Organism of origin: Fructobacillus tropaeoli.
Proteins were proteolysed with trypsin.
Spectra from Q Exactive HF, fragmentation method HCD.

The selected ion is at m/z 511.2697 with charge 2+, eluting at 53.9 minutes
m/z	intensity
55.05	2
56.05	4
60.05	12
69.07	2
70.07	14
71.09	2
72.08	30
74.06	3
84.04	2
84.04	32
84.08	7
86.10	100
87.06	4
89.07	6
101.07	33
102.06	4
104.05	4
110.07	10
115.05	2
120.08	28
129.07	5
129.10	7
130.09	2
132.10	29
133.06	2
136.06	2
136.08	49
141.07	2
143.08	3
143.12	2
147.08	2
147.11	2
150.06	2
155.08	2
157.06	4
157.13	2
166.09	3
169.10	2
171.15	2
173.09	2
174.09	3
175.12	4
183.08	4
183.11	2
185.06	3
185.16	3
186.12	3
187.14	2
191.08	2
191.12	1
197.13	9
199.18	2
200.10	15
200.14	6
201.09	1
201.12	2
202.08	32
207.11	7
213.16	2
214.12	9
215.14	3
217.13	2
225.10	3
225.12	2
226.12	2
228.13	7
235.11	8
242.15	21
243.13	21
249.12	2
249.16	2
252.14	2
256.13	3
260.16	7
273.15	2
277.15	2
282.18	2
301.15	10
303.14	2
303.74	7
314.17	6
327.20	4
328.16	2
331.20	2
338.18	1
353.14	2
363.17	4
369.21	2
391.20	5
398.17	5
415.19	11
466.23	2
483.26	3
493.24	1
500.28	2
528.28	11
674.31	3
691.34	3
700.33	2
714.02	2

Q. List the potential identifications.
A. SNVNIYAQL
Reliability: secure, 99%
Lower-ranked matches: none close

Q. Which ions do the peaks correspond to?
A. imm. L/I = 86.10, imm. Y = 136.08, imm. Q = 101.07, imm. Q-NH3 = 84.04, b2 = 202.08, imm. V = 72.08, y1 = 132.10, y2-NH3 = 243.13, y2-H2O = 242.15, internal AQ = 200.10, a1 = 60.05, b5 = 528.28, b4 = 415.19, b3 = 301.15, internal NV = 214.12, internal YA = 235.11, internal NI = 228.13, y2 = 260.16, internal YA-CO = 207.11, internal NI-CO = 200.14, y3-NH3 = 314.17, b4-NH3 = 398.17, internal NIY = 391.20, imm. N = 87.06, internal YAQ = 363.17, internal VNI = 327.20, b2-NH3 = 185.06, internal NV-CO = 186.12, b6 = 691.34, a2 = 174.09, b6-NH3 = 674.31, a5 = 500.28, internal IY = 277.15, y3 = 331.20, internal IY-CO = 249.16, a3 = 273.15, internal NVN = 328.16

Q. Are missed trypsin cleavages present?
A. Zero.

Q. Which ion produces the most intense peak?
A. m/z 86.10 is labelled imm. L/I, which refers to the immonium ion of leucine or isoleucine.